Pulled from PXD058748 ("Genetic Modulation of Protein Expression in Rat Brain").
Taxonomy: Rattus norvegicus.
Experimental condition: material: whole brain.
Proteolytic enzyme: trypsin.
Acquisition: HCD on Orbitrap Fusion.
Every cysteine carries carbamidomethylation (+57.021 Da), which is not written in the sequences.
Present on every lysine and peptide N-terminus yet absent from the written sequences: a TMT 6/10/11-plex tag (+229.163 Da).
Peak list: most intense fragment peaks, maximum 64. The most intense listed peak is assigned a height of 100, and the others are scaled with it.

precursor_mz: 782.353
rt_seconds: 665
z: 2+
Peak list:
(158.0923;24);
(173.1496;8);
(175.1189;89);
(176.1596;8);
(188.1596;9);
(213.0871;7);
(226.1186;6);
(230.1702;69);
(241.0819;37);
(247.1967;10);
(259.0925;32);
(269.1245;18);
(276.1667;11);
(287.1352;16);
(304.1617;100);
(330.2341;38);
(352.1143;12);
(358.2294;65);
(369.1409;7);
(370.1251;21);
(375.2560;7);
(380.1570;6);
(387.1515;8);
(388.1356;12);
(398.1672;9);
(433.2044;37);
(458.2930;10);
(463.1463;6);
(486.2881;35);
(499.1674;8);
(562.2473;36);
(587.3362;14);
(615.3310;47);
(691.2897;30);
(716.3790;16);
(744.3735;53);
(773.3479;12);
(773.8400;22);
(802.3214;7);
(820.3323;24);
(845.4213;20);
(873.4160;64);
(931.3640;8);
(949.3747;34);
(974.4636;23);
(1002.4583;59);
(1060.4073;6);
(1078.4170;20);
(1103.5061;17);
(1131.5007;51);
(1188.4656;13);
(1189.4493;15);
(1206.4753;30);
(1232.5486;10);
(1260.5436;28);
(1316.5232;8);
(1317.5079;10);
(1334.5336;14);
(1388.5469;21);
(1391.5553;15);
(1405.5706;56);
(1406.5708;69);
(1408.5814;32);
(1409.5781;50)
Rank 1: QQEEEEEEER - confident, 99%
Modified residues: only the fixed ones | Molecular formula: C59[13C]4H99N16[15N]O29 | Theoretical neutral mass: 1562.6899 Da | Share of listed intensity explained: 76% | Bond coverage: 9 of 9 | Protein: Chromogranin-A (Chga, P10354) | Organism: Rattus norvegicus | Neutral mass: 1562.691 Da | Order not shown by the fragments: none
Assigned peaks: y1 (175.12) | y2 (304.16) | y3 (433.20) | y4 (562.25) | y5 (691.29) | y6 (820.33) | y7 (949.37) | y8 (1078.42) | y9 (1206.48) | b1 (358.23) | b2 (486.29) | b3 (615.33) | b4 (744.37) | b5 (873.42) | b6 (1002.46) | b7 (1131.50) | b8 (1260.54) | y1-NH3 (158.09) | y2-NH3 (287.14) | y6-H2O (802.32) | y7-H2O (931.36) | y8-H2O (1060.41) | y9-H2O (1188.47) | y9-NH3 (1189.45) | a1 (330.23) | a2 (458.29) | a3 (587.34) | a4 (716.38) | a5 (845.42) | a6 (974.46) | a7 (1103.51) | a8 (1232.55) | p-H2O^2+ (773.35) | p-NH3^2+ (773.84) | int(EE-H2O) (241.08) | int(EE) (259.09) | int(QEE-H2O) (369.14) | int(EEE-H2O) (370.13) | int(QEE) (387.15) | int(EEE) (388.14) | whole tag (230.17)